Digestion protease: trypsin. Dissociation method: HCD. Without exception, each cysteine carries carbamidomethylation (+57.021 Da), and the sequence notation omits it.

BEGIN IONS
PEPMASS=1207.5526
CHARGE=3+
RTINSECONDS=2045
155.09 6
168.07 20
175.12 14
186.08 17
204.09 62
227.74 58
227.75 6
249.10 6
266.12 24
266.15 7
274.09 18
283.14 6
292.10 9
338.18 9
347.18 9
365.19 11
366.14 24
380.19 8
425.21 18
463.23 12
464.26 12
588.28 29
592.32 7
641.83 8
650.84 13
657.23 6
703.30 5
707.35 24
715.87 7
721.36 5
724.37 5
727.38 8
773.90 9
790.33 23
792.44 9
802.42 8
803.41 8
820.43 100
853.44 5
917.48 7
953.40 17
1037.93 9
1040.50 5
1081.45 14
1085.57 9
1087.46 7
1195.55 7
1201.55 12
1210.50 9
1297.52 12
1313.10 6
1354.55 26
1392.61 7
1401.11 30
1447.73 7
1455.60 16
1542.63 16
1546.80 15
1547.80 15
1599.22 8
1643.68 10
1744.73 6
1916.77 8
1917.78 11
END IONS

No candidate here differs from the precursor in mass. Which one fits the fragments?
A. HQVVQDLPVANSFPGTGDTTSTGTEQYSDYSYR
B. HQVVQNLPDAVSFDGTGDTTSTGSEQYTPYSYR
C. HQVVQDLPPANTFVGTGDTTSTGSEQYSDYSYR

Best fit: C

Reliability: 0.99
Peak labels:
ion	m/z
y1	175.12
b2-NH3	249.10
b2	266.12
int(PPA)	266.15
int(PAN)	283.14
y2	338.18
b3-H2O	347.18
b3	365.19
int(PPAN)	380.19
y3	425.21
b4	464.26
y4	588.28
b5	592.32
b12-H2O 2+	641.83
b12 2+	650.84
y5	703.30
b6	707.35
b13 2+	724.37
b14 2+	773.90
y6	790.33
a7	792.44
b15 2+	802.42
b7-NH3	803.41
b7	820.43
b8	917.48
y7	953.40
y19 2+	1037.93
y8	1081.45
b10	1085.57
y20 2+	1087.46
p-H2O 3+	1201.55
y9	1210.50
y10	1297.52
y11	1354.55
y26-NH3 2+	1392.61
y26 2+	1401.11
b13	1447.73
y12	1455.60
y13	1542.63
b14	1546.80
b14 isotope	1547.80
y14	1643.68
y15	1744.73
y17	1916.77
y17 isotope	1917.78